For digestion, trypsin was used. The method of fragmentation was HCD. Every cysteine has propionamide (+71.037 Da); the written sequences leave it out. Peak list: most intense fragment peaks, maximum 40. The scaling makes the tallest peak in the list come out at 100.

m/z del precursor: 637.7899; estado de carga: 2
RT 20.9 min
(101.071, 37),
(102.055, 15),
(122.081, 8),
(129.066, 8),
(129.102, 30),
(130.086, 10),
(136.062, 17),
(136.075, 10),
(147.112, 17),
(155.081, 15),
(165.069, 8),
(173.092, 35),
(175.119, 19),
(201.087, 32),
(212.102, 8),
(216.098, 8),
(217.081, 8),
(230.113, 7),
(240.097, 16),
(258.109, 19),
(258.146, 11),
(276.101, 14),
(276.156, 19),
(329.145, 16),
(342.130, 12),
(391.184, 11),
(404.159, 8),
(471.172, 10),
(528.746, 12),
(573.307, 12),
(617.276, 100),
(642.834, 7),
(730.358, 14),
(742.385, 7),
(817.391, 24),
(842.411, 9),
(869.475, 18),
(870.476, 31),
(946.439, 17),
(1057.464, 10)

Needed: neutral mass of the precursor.
Neutral mass = 2 × (m/z − 1.00728) = 1273.565 Da.

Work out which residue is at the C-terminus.
K, that is, lysine.

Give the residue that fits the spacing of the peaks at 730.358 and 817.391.
Spacing 87.033 -> serine (S), residue mass 87.032.

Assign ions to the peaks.
y1+ +K 147.112
y2+ +E 276.156
y3+ +D 391.184
y5+ +PE 617.276
y6+ +L 730.358
y7+ +S 817.391
y8+ +E 946.439
b2+ +AE 201.087
b3+ +Q 329.145
y1-H2O+ 129.102
y1-NH3+ 130.086
y2-H2O+ 258.146
y9-NH3+ 1057.464
y9-H2O++ 528.746
a2+ 173.092
internal-ES 217.081
internal-EQ-CO 230.113
internal-EQ-H2O 240.097
internal-EQ 258.109
internal-PED 342.130
internal-PEDE 471.172
Imm-Q 101.071
Imm-E 102.055

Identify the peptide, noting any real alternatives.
{"AEQESLPEDEK": "almost certain, 99%"}

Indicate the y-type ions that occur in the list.
y1, y2, y3, y5, y6, y7 and y8.

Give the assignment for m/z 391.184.
Identity of m/z 391.184: y3+ - the last 3 residues (DEK), charge 1+.

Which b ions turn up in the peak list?
b2 and b3.

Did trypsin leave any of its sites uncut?
No missed sites.